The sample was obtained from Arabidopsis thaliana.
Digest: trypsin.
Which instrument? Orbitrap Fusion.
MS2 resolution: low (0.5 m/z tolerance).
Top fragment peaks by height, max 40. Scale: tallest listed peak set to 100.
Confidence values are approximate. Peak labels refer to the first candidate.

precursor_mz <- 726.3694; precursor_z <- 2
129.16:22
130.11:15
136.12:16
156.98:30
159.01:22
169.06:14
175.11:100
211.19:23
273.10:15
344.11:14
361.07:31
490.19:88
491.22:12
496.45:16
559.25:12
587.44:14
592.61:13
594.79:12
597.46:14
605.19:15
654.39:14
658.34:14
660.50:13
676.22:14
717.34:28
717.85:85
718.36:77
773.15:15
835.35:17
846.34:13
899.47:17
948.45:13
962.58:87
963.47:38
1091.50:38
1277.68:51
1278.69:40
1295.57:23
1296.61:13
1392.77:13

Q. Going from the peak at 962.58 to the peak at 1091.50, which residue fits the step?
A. Spacing 128.92 -> glutamate (E), residue mass 129.04.

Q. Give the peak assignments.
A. 175.11 y1, 361.07 y3, 490.19 y4, 605.19 y5, 835.35 y7, 948.45 y8, 1295.57 y11, 962.58 b8, 1091.50 b9, 1277.68 b11, 156.98 y1-H2O, 273.10 y2-NH3, 344.11 y3-NH3, 129.16 a1, 717.34 precursor-H2O^2, 491.22 y4 iso1, 963.47 b8 iso1, 1278.69 b11 iso1, 1296.61 y11 iso1

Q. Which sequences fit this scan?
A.
1. RVTFLVMDEADR	99%

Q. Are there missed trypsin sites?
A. The chain stayed uncut after R1, which makes 1.

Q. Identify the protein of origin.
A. DEAD-box ATP-dependent RNA helicase 42 (RH42, Q8H0U8), residues 679 to 690 (not unique: other genes encoding it, 2).

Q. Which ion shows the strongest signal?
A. For m/z 175.11, the assignment is y1: the last residue (R), charge 1+.